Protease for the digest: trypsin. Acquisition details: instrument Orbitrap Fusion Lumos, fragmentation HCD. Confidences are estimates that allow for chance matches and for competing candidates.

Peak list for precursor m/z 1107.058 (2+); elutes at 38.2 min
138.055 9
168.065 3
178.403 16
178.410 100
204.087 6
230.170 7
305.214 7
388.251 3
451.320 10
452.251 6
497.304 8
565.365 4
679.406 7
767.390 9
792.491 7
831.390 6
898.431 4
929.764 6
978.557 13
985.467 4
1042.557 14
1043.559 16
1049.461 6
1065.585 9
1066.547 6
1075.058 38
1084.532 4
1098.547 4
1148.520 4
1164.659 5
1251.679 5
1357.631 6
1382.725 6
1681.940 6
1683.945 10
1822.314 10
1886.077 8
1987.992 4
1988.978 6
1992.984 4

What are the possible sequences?
[TMTpro]-M[Oxidation]YTDMSVSADLNNK[TMTpro]
ID confidence: 99%

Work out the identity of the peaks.
| m/z | ion |
|---|---|
| 1075.058 | precursor-CH4SO 2+ |
| 978.557 | y6 |
| 451.320 | y1 |
| 1065.585 | y7 |
| 767.390 | b4-CH4SO |
| 792.491 | y4 |
| 679.406 | y3 |
| 305.214 | cleaved tag |
| 831.390 | b4 |
| 1382.725 | y10 |
| 1357.631 | b10-CH4SO |
| 1049.461 | b6 |
| 452.251 | b1 |
| 1251.679 | y9 |
| 1164.659 | y8 |
| 985.467 | b6-CH4SO |
| 1084.532 | b7-CH4SO |
| 898.431 | b5-CH4SO |
| 1098.547 | precursor-NH3 2+ |
| 1148.520 | b7 |
| 565.365 | y2 |